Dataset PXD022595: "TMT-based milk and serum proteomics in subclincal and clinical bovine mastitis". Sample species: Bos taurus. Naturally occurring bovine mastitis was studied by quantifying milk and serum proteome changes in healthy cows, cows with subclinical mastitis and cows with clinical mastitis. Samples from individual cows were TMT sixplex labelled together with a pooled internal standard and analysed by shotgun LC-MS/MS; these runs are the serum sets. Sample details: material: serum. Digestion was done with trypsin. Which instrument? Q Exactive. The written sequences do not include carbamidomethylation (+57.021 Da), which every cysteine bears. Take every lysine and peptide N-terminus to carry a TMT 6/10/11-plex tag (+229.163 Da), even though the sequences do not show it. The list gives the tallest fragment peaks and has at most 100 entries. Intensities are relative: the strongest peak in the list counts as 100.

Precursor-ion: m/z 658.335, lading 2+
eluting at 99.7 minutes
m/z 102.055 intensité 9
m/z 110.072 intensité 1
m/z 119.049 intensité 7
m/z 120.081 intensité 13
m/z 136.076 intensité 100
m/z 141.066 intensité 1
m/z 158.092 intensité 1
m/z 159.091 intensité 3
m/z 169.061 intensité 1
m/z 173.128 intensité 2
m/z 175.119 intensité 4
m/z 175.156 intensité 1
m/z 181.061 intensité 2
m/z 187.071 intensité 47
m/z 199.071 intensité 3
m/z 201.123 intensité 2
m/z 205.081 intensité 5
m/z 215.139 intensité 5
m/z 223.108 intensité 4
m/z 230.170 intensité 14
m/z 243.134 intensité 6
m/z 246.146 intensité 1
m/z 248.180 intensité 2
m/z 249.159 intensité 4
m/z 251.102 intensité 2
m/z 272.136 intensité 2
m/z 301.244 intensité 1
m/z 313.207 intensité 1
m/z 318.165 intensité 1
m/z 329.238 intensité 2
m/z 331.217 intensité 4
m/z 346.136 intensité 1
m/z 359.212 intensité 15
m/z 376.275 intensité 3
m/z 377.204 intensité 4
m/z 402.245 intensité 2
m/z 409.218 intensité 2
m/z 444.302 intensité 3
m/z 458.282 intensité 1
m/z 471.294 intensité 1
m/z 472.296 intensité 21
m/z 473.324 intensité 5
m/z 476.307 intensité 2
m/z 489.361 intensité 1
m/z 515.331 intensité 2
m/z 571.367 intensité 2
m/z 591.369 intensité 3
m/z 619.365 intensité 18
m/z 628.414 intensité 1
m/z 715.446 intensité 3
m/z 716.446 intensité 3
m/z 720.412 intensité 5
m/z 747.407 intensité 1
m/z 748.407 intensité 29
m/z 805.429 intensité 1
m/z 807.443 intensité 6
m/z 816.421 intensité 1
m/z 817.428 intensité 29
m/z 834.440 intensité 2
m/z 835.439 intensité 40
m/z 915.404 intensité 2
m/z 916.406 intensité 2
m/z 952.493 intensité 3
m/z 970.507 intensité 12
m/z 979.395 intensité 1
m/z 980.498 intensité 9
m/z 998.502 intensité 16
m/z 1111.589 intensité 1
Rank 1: ELFESYIEG - 99%
PTMs: only the fixed ones
Elemental formula: C58[13C]4H91N10[15N]O20
Calculated monoisotopic mass: 1314.6546 Da
Intensity explained: 82%
Backbone bonds with an ion: 7 of 8
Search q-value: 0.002
Protein: Prothrombin (F2, P00735)
Taxon: Bos taurus
Order not shown by the fragments: E8-G9
Matched peaks: 205.081 (y2), 318.165 (y3), 359.212 (b1), 472.296 (b2), 619.365 (b3), 748.407 (b4), 835.439 (b5), 998.502 (b6), 1111.589 (b7), 187.071 (y2-H2O), 817.428 (b5-H2O), 980.498 (b6-H2O), 331.217 (a1), 444.302 (a2), 591.369 (a3), 720.412 (a4), 807.443 (a5), 970.507 (a6), 215.139 (int(IE-CO)), 223.108 (int(SY-CO)), 243.134 (int(IE)), 251.102 (int(SY)), 102.055 (imm E), 120.081 (imm F), 136.076 (imm Y), 230.170 (intact tag)